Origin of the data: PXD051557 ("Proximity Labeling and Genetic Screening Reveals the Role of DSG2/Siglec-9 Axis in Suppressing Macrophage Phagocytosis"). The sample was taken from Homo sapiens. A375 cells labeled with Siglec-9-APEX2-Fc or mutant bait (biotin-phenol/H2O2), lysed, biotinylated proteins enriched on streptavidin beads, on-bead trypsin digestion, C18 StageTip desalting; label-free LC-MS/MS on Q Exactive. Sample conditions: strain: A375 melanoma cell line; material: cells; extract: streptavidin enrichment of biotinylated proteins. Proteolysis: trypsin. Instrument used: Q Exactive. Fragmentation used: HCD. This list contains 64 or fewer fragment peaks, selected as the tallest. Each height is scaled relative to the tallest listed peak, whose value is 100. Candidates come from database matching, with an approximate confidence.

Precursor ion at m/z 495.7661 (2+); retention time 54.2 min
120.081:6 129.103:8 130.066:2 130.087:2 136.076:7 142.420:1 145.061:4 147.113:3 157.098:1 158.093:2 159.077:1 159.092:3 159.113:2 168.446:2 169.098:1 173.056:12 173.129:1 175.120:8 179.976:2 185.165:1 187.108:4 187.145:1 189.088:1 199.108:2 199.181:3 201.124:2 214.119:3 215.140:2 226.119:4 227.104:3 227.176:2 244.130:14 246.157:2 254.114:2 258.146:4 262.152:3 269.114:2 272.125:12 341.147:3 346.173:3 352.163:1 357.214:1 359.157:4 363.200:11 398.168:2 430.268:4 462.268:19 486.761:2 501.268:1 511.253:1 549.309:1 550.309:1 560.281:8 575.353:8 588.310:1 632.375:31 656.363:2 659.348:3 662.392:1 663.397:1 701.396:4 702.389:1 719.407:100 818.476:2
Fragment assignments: y1 +R = 175.120, y2 +S = 262.152, y3 +T = 363.200, y4 +V = 462.268, y5 +L = 575.353, y6 +G = 632.375, y7 +S = 719.407, y8 +V = 818.476, b2 +N(+0.98)G = 173.056, b3 +V = 272.125, b4 +S = 359.157, y1-NH3 = 158.093, y3-NH3 = 346.173, y7-H2O = 701.396, b3-H2O = 254.114, b4-H2O = 341.147, b5-H2O = 398.168, b6-H2O = 511.253, a2 = 145.061, a3 = 244.130, parent-H2O++ = 486.761, GV-CO internal = 129.103, GV internal = 157.098, VS-CO internal = 159.113, VS-H2O internal = 169.098, VT-CO internal = 173.129, VS internal = 187.108, TS internal = 189.088, VT internal = 201.124, SGL internal = 258.146, VSGL internal = 357.214
Potential peptides:
1. N(+0.98)GVSGLVTSR	98%
Modifications: deamidation on N1; Chemical formula: C40H71N13O16; Calculated mass: 989.5142 Da; Precursor error: +3.5 ppm; Share of listed intensity explained: 77%; Bond coverage: 8 of 9; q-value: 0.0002; Source protein: Ephrin type-A receptor 2 (EPHA2, P29317); Location: 416-425; Taxon: Homo sapiens; Residues the ladder does not order: N1-G2